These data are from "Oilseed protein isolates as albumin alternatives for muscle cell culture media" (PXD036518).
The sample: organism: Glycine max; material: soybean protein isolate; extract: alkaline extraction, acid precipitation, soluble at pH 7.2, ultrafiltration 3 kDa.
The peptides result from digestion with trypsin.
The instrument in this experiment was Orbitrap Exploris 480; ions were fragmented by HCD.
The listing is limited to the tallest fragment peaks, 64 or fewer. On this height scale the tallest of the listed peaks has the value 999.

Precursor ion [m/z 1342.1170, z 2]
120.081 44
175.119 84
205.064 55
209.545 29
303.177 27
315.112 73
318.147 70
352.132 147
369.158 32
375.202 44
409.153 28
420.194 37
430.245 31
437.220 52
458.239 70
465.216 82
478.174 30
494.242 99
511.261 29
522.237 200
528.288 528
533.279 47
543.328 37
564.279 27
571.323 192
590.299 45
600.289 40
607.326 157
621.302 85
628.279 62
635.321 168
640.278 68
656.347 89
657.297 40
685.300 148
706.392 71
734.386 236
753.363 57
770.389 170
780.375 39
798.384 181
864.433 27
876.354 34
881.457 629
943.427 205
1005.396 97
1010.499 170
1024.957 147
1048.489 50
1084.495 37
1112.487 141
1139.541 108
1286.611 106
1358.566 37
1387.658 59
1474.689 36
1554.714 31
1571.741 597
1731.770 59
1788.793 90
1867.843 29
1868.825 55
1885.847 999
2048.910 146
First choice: GIFGM[Oxidation]IYPGC[Carbamidomethyl]PSTFEEPQQPQQR
ID confidence: secure
Elemental formula: C118H175N31O37S2 | Theoretical neutral mass: 2682.2207 Da | Backbone bonds with an ion: 17 of 22
Peak identities: imm. F (120.081), y1 (175.119), int GM[Oxidation] (205.064), y2 (303.177), int PGC[Carbamidomethyl] (315.112), int GM[Oxidation]I (318.147), int FGM[Oxidation] (352.132), b4 (375.202), b5-CH4SO (458.239), int IFGM[Oxidation] (465.216), int YPGC[Carbamidomethyl] (478.174), a5 (494.242), y4-NH3 (511.261), b5 (522.237), y4 (528.288), b6-CH4SO (571.323), a6 (607.326), b6 (635.321), y5 (656.347), b7-CH4SO (734.386), a7 (770.389), b7-H2O (780.375), b7 (798.384), y7-NH3 (864.433), y7 (881.457), y16++ (943.427), y8 (1010.499), y17++ (1024.957), b10-CH4SO (1048.489), a10 (1084.495), b10 (1112.487), y9 (1139.541), y10 (1286.611), y11 (1387.658), y12 (1474.689), y13-NH3 (1554.714), y13 (1571.741), y14 (1731.770), y15 (1788.793), y16-H2O (1867.843), y16-NH3 (1868.825), y16 (1885.847), y17 (2048.910)